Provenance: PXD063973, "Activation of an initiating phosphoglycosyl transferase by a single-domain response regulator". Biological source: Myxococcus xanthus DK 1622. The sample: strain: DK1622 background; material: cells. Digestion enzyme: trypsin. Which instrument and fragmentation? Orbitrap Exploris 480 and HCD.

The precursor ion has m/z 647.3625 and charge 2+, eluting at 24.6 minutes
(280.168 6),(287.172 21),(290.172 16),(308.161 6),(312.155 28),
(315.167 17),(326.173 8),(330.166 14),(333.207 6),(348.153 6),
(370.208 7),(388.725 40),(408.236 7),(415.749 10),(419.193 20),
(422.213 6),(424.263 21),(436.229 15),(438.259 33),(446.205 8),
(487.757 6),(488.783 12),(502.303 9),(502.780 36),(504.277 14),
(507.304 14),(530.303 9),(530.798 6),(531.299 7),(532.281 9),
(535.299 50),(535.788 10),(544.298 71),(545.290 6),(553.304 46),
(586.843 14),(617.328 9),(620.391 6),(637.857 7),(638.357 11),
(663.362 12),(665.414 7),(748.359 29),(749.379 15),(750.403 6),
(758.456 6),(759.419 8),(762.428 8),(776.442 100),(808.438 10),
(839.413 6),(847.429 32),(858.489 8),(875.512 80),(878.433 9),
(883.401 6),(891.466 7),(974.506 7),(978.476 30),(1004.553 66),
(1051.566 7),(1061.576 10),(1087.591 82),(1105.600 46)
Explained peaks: 290.172 -> y3 +TLG, 759.419 -> y7, 858.489 -> y8 +V, 436.229 -> b4, 535.299 -> b5 +V, 776.442 -> b7 +LQ, 388.725 -> b7(2+), 875.512 -> b8 +V, 438.259 -> b8(2+), 1004.553 -> b9 +E, 502.780 -> b9(2+), 1105.600 -> b10 +T, 553.304 -> b10(2+), 1087.591 -> b10-18, 544.298 -> b10-18(2+), 408.236 -> a4, 507.304 -> a5, 638.357 -> precursor-18(2+), 312.155 -> VET-18 internal, 330.166 -> VET internal, 422.213 -> GQHV internal
Proposed peptides: {"LGQHVLQVETLG": "99%"}
Molecular formula: C57H96N16O18 | Theoretical neutral mass: 1292.7089 Da | Precursor error: +1.2 ppm | Backbone bonds with an ion: 6 of 11 | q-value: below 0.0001 | Protein's organism: Myxococcus xanthus | Order not fixed by the main ion series: L1-H4, L6-Q7, L11-G12